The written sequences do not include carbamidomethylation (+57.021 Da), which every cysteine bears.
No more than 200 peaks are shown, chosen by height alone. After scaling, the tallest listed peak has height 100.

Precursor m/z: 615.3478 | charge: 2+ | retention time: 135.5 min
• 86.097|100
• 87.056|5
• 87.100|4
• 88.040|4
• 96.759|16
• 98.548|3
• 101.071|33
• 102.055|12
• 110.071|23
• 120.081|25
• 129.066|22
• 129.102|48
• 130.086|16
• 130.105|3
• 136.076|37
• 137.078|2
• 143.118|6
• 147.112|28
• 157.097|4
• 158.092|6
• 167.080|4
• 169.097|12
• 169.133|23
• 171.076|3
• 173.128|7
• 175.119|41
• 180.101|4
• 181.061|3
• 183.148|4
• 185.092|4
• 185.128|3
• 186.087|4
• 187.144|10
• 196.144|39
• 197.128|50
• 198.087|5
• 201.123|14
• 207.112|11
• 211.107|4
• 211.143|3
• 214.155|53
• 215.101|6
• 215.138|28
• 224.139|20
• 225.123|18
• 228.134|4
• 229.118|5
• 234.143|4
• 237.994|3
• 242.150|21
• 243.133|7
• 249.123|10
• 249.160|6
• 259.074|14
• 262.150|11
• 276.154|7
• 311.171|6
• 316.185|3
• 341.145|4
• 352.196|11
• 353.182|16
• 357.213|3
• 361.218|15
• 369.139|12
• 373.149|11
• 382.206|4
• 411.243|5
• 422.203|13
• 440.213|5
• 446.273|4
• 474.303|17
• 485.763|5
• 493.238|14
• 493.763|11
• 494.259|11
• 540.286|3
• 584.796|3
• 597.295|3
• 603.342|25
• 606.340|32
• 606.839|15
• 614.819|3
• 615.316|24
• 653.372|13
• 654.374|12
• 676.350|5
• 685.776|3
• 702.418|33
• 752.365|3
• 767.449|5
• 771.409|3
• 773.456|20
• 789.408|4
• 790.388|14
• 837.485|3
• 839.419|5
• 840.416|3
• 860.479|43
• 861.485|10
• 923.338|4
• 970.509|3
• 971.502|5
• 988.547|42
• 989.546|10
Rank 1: QIQSAVEIVSR, 0.99
Calculated monoisotopic mass: 1228.6776 Da
Explained intensity: 49%
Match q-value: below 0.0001
From protein: 2-hydroxyacyl-CoA lyase 2 (TRIADDRAFT_51690, B3RKI2)
Order not fixed by the main ion series: Q1-I2
Peak assignments: 175.119 [y1 +R]; 262.150 [y2 +S]; 361.218 [y3 +V]; 474.303 [y4 +I]; 603.342 [y5 +E]; 702.418 [y6 +V]; 773.456 [y7 +A]; 860.479 [y8 +S]; 988.547 [y9 +Q]; 242.150 [b2 +QI]; 158.092 [y1-NH3]; 971.502 [y9-NH3]; 485.763 [y9-H2O^2]; 224.139 [b2-H2O]; 225.123 [b2-NH3]; 352.196 [b3-H2O]; 353.182 [b3-NH3]; 440.213 [b4-NH3]; 101.071 [a1]; 214.155 [a2]; 606.340 [p-H2O^2]; 201.123 [int. VE-CO]; 211.107 [int. VE-H2O]; 215.138 [int. EI-CO]; 229.118 [int. VE]; 243.133 [int. EI]; 86.097 [imm. L/I]; 102.055 [imm. E]; 87.100 [imm. L/I iso1]; 606.839 [p-H2O^2 iso1]; 861.485 [y8 iso1]; 989.546 [y9 iso1]

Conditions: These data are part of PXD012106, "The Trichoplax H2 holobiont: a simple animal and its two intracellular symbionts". The sample was prepared from Trichoplax sp. H2. Conditions of this sample: material: whole animals. Digestion protease: trypsin. Instrument: Q Exactive (fragmentation by HCD).